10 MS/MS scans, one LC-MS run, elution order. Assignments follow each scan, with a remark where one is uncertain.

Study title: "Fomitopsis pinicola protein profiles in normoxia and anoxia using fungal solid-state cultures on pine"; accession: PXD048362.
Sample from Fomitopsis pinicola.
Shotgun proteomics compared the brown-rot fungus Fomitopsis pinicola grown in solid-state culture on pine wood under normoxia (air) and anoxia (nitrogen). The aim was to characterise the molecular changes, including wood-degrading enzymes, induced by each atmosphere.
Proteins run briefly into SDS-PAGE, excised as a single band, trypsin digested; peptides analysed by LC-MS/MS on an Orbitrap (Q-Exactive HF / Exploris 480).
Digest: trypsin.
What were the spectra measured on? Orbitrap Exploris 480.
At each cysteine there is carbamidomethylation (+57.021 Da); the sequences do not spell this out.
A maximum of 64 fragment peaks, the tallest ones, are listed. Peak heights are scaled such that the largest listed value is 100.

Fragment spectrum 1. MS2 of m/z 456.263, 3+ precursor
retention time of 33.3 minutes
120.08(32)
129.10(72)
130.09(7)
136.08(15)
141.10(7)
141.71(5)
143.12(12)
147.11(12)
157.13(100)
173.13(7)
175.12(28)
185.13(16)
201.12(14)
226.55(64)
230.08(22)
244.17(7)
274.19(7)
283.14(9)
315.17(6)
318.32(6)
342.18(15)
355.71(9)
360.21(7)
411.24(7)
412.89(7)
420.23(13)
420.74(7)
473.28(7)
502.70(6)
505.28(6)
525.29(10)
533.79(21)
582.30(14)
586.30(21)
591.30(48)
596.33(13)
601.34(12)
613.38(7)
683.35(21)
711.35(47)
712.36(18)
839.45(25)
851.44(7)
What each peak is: 147.11 (y1+) | 244.17 (y2+) | 586.30 (y5+) | 683.35 (y6+) | 342.18 (y6++) | 129.10 (y1-H2O+) | 130.09 (y1-NH3+)
Top candidate: KVLLTEPPMNPK
Est. probability: 75%
Lower-ranked matches: none of these, probability 25%
Observed mass: 1365.767 Da

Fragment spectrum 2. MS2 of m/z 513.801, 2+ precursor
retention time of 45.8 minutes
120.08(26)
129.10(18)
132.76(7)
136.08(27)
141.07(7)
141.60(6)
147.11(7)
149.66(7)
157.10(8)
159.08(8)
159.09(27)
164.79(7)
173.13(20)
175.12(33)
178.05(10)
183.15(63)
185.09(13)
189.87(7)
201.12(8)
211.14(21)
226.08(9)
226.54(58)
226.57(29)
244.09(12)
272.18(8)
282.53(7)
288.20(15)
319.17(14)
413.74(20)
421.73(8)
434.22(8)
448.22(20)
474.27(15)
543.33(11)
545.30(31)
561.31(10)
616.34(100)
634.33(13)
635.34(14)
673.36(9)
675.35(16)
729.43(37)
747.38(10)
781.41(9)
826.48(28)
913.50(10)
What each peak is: 175.12 (y1+) | 288.20 (y2+) | 474.27 (y4+) | 545.30 (y5+) | 616.34 (y6+) | 729.43 (y7+) | 826.48 (y8+) | 413.74 (y8++) | 201.12 (b2+) | 173.13 (a2+)
Top candidate: LSPLAAGELR
Est. probability: 99%
Modifications: none
Theoretical neutral mass: 1025.5869 Da
Protein: CAAX prenyl protease (FOMPIDRAFT_1150347, S8FEW6)
Protein positions: 231-240
Observed mass: 1025.587 Da

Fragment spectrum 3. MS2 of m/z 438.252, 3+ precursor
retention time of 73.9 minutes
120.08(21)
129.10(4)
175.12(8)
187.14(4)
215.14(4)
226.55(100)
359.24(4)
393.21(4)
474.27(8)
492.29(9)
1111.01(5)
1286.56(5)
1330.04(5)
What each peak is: 175.12 (y1+) | 492.29 (y4+) | 393.21 (b3+) | 120.08 (immonium F)
Top candidate: KTYPALFGLFR
Est. probability: 85%
Lower-ranked matches: none of these, probability 15%
Modifications: none
Theoretical neutral mass: 1311.7339 Da
Protein: Glucose-6-phosphate 1-dehydrogenase (FOMPIDRAFT_1025831, S8F9M8)
Protein positions: 27-37
Observed mass: 1311.734 Da

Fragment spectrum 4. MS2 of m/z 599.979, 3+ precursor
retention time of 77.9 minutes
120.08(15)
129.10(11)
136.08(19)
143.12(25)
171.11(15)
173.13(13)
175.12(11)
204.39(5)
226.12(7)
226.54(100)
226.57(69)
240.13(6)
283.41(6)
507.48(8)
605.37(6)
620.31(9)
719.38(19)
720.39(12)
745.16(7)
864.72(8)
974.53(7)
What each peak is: 175.12 (y1+) | 620.31 (y5+) | 719.38 (y6+) | 171.11 (b2+) | 143.12 (a2+) | 136.08 (immonium Y)
Top candidate: AVVASDIM[+15.9949]YIVGQYPR
Est. probability: 90%
Modifications: oxidation on M8
Theoretical neutral mass: 1796.9131 Da
Observed mass: 1796.915 Da

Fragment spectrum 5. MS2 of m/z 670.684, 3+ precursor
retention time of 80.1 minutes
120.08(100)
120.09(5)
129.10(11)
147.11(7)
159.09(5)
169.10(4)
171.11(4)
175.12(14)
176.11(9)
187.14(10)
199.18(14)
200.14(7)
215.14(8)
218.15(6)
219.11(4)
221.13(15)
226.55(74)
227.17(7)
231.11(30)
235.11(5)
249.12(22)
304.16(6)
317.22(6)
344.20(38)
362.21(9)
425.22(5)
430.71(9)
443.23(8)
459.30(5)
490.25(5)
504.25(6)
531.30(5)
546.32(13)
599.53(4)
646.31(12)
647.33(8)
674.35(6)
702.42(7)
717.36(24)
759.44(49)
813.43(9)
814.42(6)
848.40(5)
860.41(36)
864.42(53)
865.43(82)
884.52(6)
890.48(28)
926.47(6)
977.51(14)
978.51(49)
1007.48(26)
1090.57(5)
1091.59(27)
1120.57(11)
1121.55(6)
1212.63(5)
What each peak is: 147.11 (y1+) | 218.15 (y2+) | 317.22 (y3+) | 459.30 (y5+) | 546.32 (y6+) | 702.42 (y8+) | 759.44 (y9+) | 890.48 (y10+) | 674.35 (b6+) | 860.41 (b8+) | 430.71 (b8++) | 1007.48 (b9+) | 504.25 (b9++) | 1120.57 (b10+) | 129.10 (y1-H2O+) | 200.14 (y2-H2O+) | 646.31 (b12-NH3++) | 171.11 (a2+) | 120.08 (immonium F)
Top candidate: TPKEFAADFLMGGVSAAVAK
Est. probability: 99%
Modifications: none
Theoretical neutral mass: 2009.0292 Da
Observed mass: 2009.030 Da

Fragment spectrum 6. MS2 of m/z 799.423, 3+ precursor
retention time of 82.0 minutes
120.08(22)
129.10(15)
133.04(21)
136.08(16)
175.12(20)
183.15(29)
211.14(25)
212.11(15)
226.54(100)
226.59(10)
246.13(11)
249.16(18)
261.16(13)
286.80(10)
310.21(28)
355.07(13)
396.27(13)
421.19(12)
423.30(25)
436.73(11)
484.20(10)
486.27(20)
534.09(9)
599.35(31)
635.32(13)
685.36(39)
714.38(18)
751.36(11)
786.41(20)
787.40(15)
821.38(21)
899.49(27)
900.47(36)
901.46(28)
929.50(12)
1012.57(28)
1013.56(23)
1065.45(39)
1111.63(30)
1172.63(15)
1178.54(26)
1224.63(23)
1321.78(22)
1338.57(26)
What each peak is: 175.12 (y1+) | 486.27 (y4+) | 599.35 (y5+) | 714.38 (y6+) | 900.47 (y7+) | 1013.56 (y8+) | 1224.63 (y10+) | 901.46 (b9+) | 1172.63 (b12+) | 310.21 (internal-LPV)
Top candidate: LGIKESDTGLASPNLWDLPVDR
Est. probability: 90%
Modifications: none
Theoretical neutral mass: 2395.2383 Da
Observed mass: 2395.247 Da
Probable second peptide in the scan: IFCLDEADEMLSR [z=2] - 261.16 (b2+) | 421.19 (b3+) | 635.32 (y5+) | 821.38 (y7+) | 1065.45 (y9+) | 1178.54 (y10+) | 1338.57 (y11+)

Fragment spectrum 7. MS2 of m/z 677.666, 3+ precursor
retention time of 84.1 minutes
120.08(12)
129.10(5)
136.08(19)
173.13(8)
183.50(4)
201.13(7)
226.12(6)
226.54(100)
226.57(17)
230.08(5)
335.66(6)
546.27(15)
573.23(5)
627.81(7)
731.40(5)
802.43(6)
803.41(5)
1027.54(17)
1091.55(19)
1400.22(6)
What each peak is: 1091.55 (y8+) | 546.27 (y8++) | 627.81 (y9++) | 201.13 (b2+) | 802.43 (y6-CH4SO+) | 1027.54 (y8-CH4SO+) | 173.13 (a2+) | 120.08 (immonium F) | 136.08 (immonium Y)
Top candidate: LSDNFSIYPQFM[+15.9949]FHLR
Est. probability: 60%
Lower-ranked matches: none of these, probability 40%
Observed mass: 2029.976 Da

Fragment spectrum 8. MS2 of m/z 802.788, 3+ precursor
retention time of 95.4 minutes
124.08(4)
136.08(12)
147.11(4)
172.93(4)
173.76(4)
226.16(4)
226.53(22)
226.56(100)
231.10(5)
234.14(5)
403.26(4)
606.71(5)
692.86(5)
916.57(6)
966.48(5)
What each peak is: 147.11 (y1+) | 234.14 (y2+) | 916.57 (y8+) | 136.08 (immonium Y)
Top candidate: KVALISGITGQDGSYLTELLLSK
Est. probability: 60%
Lower-ranked matches: none of these, probability 40%
Observed mass: 2405.342 Da

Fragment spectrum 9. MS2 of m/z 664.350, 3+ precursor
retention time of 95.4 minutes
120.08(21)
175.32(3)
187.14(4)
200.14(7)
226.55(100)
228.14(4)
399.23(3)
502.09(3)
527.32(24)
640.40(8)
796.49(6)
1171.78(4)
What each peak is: 527.32 (y5+) | 640.40 (y6+) | 796.49 (y8+) | 228.14 (b2+) | 200.14 (a2+) | 120.08 (immonium F)
Top candidate: NIIM[+15.9949]LTCDAFGVLPPVSK
Est. probability: 60%
Lower-ranked matches: none of these, probability 40%
Observed mass: 1990.028 Da

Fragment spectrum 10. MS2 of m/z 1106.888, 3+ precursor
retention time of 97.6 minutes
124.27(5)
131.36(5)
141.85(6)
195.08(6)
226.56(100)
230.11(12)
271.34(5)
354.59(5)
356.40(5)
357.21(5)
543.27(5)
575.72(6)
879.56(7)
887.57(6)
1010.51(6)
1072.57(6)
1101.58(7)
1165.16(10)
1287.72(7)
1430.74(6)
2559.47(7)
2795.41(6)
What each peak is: 887.57 (y9+) | 1287.72 (y15+) | 1072.57 (y22++) | 230.11 (b2+)
Top candidate: TQTEACDALQGFQMIHSLGGGTGAGLGSLLLSK
Est. probability: 60%
Lower-ranked matches: none of these, probability 40%
Observed mass: 3317.642 Da